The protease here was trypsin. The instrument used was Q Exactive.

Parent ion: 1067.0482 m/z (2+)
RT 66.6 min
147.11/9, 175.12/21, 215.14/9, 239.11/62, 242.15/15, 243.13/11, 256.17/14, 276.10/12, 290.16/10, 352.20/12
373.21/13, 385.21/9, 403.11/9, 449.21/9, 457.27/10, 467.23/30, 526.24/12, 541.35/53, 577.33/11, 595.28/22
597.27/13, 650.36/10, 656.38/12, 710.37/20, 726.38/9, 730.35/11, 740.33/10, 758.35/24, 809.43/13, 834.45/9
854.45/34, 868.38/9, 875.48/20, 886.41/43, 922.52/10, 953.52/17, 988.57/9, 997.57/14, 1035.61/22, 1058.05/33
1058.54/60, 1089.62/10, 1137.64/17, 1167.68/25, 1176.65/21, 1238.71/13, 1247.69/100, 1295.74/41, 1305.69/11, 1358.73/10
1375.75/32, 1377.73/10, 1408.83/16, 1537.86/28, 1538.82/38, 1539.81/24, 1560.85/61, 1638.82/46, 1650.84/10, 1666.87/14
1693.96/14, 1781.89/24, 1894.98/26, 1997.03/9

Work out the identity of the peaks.
y1 +R at 175.12, y4 +GYM at 526.24, y6 +LA at 710.37, y7 +V at 809.43, y8 +L at 922.52, y9 +L at 1035.61, y11 +PD at 1247.69, y12 +Q at 1375.75, y13 +Y at 1538.82, y14 +Q at 1666.87, y15 +D at 1781.89, y16 +I at 1894.98, b2 +HT at 239.11, b3 +I at 352.20, b4 +D at 467.23, b5 +Q at 595.28, b6 +Y at 758.35, b7 +Q at 886.41, y12-NH3 at 1358.73, b4-H2O at 449.21, b6-H2O at 740.33, a6 at 730.35, precursor-H2O^2 at 1058.05, precursor-NH3^2 at 1058.54, int TI at 215.14, int LAG at 242.15, y13 13C at 1539.81

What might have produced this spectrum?
HTIDQYQPDLLVLAGYMR
Probability: 99%